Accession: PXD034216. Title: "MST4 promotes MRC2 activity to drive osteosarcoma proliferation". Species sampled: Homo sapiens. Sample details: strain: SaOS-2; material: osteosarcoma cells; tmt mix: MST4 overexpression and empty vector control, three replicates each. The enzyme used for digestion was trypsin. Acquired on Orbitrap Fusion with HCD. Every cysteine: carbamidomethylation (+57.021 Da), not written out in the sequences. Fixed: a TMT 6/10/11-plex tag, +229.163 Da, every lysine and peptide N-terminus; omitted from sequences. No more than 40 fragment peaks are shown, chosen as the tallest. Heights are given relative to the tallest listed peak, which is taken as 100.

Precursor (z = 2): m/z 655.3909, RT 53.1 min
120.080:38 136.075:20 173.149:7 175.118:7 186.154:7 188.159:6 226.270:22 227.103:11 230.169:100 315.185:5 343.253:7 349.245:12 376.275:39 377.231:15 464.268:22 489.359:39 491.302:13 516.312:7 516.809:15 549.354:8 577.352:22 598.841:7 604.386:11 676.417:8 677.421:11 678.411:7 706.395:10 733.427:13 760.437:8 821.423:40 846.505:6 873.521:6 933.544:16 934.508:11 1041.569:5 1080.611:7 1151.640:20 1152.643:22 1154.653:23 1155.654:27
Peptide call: FSIEDLK (confidence 0.99)
Mass error: -1.7 ppm | Intensity explained: 57% | Species: Homo sapiens | Stretches of unproven order: none
Peak assignments: y1 at 376.275; y2 at 489.359; y3 at 604.386; y4 at 733.427; y5 at 846.505; y6 at 933.544; b2 at 464.268; b3 at 577.352; b4 at 706.395; b5 at 821.423; b6 at 934.508; a1 at 349.245; a3 at 549.354; imm. F at 120.080; intact tag at 230.169